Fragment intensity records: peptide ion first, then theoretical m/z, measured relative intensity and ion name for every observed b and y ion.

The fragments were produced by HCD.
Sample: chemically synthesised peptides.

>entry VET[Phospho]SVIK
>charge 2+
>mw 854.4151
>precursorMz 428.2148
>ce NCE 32
m/z,rel. int.,Ion
147.11,83,y1
229.12,49,b2
260.20,100,y2
359.27,16,y3
410.13,7,b3
446.30,38,y4
497.16,8,b4
627.31,4,y5
756.35,18,y6
//

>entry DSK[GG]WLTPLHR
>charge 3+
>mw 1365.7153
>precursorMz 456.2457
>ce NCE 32
m/z,rel. int.,Ion
175.12,24,y1
203.07,2,b2
261.66,26,y4²⁺
312.18,16,y2
425.26,17,y3
445.20,5,b3
522.31,100,y4
528.28,2,b8²⁺
623.36,40,y5
626.35,1,y9²⁺
631.28,6,b4
736.45,7,y6
744.37,4,b5
845.42,1,b6
922.53,4,y7
//

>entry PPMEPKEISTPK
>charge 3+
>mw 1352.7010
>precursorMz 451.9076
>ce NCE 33
m/z,rel. int.,Ion
147.11,18,y1
195.11,9,b2
244.17,100,y2
273.17,1,y5²⁺
326.15,13,b3
340.68,3,b6²⁺
345.21,11,y3
401.74,5,y7²⁺
405.20,12,b7²⁺
432.25,24,y4
450.26,41,y8²⁺
455.20,80,b4
461.74,5,b8²⁺
505.25,1,b9²⁺
514.78,2,y9²⁺
545.33,31,y5
552.25,11,b5
555.78,2,b10²⁺
580.30,10,y10²⁺
628.83,57,y11²⁺
674.37,43,y6
680.34,12,b6
802.47,10,y7
809.39,6,b7
899.52,39,y8
922.47,2,b8
1028.56,11,y9
1159.60,5,y10
//

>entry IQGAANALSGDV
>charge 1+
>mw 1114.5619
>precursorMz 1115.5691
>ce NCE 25
m/z,rel. int.,Ion
242.15,8,b2
299.17,20,b3
370.21,23,b4
377.17,10,y4
441.25,19,b5
490.25,17,y5
555.29,30,b6
561.29,12,y6
626.33,100,b7
675.33,30,y7
739.41,73,b8
746.37,20,y8
817.41,4,y9
826.44,28,b9
874.43,45,y10
883.46,12,b10
998.49,44,b11
1002.49,8,y11
//

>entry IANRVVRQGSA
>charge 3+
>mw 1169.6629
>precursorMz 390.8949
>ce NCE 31
m/z,rel. int.,Ion
177.09,1,y2
185.13,1,b2
493.78,28,y9²⁺
497.80,2,b9²⁺
518.27,2,y5
529.30,100,y10²⁺
541.31,2,b10²⁺
617.34,2,y6
716.40,2,y7
//

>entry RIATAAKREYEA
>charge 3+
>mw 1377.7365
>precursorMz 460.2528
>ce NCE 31
m/z,rel. int.,Ion
219.10,3,y2
257.16,1,b5²⁺
270.19,5,b2
292.68,1,b6²⁺
341.23,20,b3
398.20,4,y6²⁺
433.72,12,y7²⁺
434.78,9,b8²⁺
442.28,39,b4
499.30,26,b9²⁺
513.31,59,b5
519.76,2,y9²⁺
580.83,50,b10²⁺
584.35,19,b6
611.82,3,y11²⁺
645.35,100,b11²⁺
667.30,15,y5
795.40,18,y6
866.44,14,y7
937.47,4,y8
//

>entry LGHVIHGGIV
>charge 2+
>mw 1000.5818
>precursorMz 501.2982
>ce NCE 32
m/z,rel. int.,Ion
118.09,10,y1
171.11,6,b2
231.17,7,y2
308.17,34,b3
329.20,10,b6²⁺
357.71,29,b7²⁺
386.22,100,b8²⁺
407.24,21,b4
416.25,19,y8²⁺
442.76,12,b9²⁺
444.76,14,y9²⁺
482.27,16,y5
520.32,12,b5
595.36,10,y6
657.38,9,b6
694.42,12,y7
714.40,5,b7
771.43,32,b8
831.48,3,y8
884.51,5,b9
888.51,4,y9
//

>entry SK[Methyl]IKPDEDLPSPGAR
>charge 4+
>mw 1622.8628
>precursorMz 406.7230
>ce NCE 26
m/z,rel. int.,Ion
175.12,8,y1
200.62,40,y4²⁺
230.15,7,b2
246.16,4,y2
292.66,3,y6²⁺
303.18,38,y3
342.21,5,b6²⁺
343.23,8,b3
400.23,100,y4
406.73,24,b7²⁺
408.89,2,b11³⁺
441.24,2,b12³⁺
464.24,51,b8²⁺
471.33,6,b4
487.26,12,y5
520.78,97,b9²⁺
569.31,2,b10²⁺
584.32,2,y6
612.83,4,b11²⁺
683.41,2,b6
812.45,4,b7
927.48,4,b8
1040.56,4,b9
//

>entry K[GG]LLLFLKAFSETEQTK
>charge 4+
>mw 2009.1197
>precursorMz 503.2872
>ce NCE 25
m/z,rel. int.,Ion
147.11,6,y1
235.16,4,b3²⁺
248.16,10,y2
253.13,2,y4²⁺
291.70,4,b4²⁺
303.66,25,y5²⁺
356.23,52,b2
376.22,15,y3
411.70,2,y7²⁺
469.31,100,b3
476.92,3,y12³⁺
505.26,51,y4
514.61,8,y13³⁺
521.34,9,b8²⁺
582.40,38,b4
584.80,18,y10²⁺
594.88,14,b9²⁺
606.31,96,y5
622.01,2,b15³⁺
638.39,23,b10²⁺
641.34,45,y11²⁺
702.92,24,b11²⁺
714.87,94,y12²⁺
729.47,15,b5
735.35,11,y6
753.44,5,b12²⁺
771.41,58,y13²⁺
822.38,9,y7
827.96,6,y14²⁺
842.55,11,b6
969.45,7,y8
1040.49,11,y9
//

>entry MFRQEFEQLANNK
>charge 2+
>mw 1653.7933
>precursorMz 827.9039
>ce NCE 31
m/z,rel. int.,Ion
147.11,35,y1
261.16,87,y2
279.12,6,b2
375.20,89,y3
435.22,28,b3
446.24,76,y4
484.72,14,b7²⁺
548.75,45,b8²⁺
559.32,27,y5
563.28,12,b4
605.29,20,b9²⁺
640.81,5,b10²⁺
687.38,15,y6
688.85,5,y11²⁺
692.32,46,b5
697.83,7,b11²⁺
754.85,9,b12²⁺
762.38,7,y12²⁺
816.42,11,y7
839.39,36,b6
963.49,14,y8
968.43,79,b7
1092.53,4,y9
1096.49,100,b8
1209.57,70,b9
1220.59,6,y10
1280.61,90,b10
1376.69,4,y11
1394.65,48,b11
1508.70,18,b12
//

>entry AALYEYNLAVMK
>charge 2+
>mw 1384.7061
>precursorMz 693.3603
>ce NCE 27
m/z,rel. int.,Ion
143.08,14,b2
147.11,8,y1
256.17,49,b3
278.15,18,y2
377.22,13,y3
419.23,7,b4
448.26,13,y4
548.27,5,b5
561.34,5,y5
565.78,13,y9²⁺
622.32,12,y10²⁺
675.39,20,y6
711.33,2,b6
838.45,65,y7
938.46,3,b8
967.49,100,y8
1009.50,2,b9
1108.57,2,b10
1130.56,96,y9
1243.64,14,y10
//

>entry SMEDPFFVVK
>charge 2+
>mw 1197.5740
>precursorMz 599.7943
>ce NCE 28
m/z,rel. int.,Ion
147.11,9,y1
219.08,64,b2
246.18,9,y2
345.25,10,y3
348.12,11,b3
368.72,14,y6²⁺
463.15,10,b4
492.32,7,y4
556.28,5,y9²⁺
639.39,4,y5
736.44,90,y6
851.47,44,y7
854.34,2,b7
953.41,2,b8
980.51,100,y8
//

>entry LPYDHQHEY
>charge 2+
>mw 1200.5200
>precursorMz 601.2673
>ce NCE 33
m/z,rel. int.,Ion
182.08,7,y1
211.14,11,b2
311.12,3,y2
357.15,2,y5²⁺
374.21,1,b3
414.67,3,y6²⁺
446.21,9,b7²⁺
448.18,23,y3
489.23,5,b4
496.20,11,y7²⁺
510.73,11,b8²⁺
544.73,100,y8²⁺
576.24,7,y4
626.29,3,b5
713.30,17,y5
754.35,6,b6
828.33,22,y6
891.41,5,b7
991.39,26,y7
1088.44,14,y8
//

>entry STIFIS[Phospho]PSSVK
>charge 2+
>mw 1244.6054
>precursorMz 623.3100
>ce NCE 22
m/z,rel. int.,Ion
147.11,8,y1
189.09,19,b2
246.18,3,y2
302.17,20,b3
333.21,3,y3
449.24,27,b4
472.73,17,y8²⁺
517.30,15,y5
529.27,76,y9²⁺
562.32,12,b5
684.30,49,y6
797.38,49,y7
944.45,100,y8
1057.53,23,y9
//